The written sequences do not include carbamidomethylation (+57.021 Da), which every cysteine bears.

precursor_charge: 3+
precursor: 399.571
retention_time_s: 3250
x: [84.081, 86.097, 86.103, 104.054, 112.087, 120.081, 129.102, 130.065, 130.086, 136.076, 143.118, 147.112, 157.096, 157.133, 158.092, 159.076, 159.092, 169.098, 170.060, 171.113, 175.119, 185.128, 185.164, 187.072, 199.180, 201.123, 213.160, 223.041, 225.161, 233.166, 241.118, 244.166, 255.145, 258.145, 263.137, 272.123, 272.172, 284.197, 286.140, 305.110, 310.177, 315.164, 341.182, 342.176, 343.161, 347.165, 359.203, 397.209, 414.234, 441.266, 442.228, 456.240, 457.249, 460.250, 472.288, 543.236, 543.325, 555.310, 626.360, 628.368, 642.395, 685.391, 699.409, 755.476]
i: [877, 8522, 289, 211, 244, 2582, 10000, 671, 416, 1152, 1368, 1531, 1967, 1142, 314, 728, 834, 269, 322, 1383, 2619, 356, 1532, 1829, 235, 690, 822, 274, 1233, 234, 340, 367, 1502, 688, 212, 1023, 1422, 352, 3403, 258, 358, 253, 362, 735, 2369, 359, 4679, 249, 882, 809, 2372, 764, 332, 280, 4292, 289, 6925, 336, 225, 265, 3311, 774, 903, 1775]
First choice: GVDAVIVAISPR (firm, 99%)
Modifications: none
Elemental formula: C53H93N15O16
Monoisotopic mass: 1195.6925 Da
Matched intensity: 78%
Cleavages seen: 10 of 11
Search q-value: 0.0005
Fragment ions: 175.119: y1; 272.172: y2; 359.203: y3; 472.288: y4; 543.325: y5; 642.395: y6; 755.476: y7; 157.096: b2; 272.123: b3; 343.161: b4; 442.228: b5; 555.310: b6; 158.092: y1-NH3; 255.145: y2-NH3; 342.176: y3-NH3; 129.102: a2; 315.164: a4; 414.234: a5; 143.118: internal-AV-CO; 157.133: internal-AI-CO; 159.076: internal-DA-CO; 171.113: internal-AV; 185.128: internal-AI; 185.164: internal-VI-CO; 187.072: internal-DA; 201.123: internal-IS; 213.160: internal-VI; 284.197: internal-AVI; 286.140: internal-VDA; 86.097: imm(L/I); 112.087: imm(R-NH3)

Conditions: In terms of species, the sample is from Psylliodes chrysocephalus. Sample conditions: material: whole body, adult females (pool of 4). The digest was prepared with trypsin. The peptide ions were fragmented by HCD; the mass spectrometer was Q Exactive.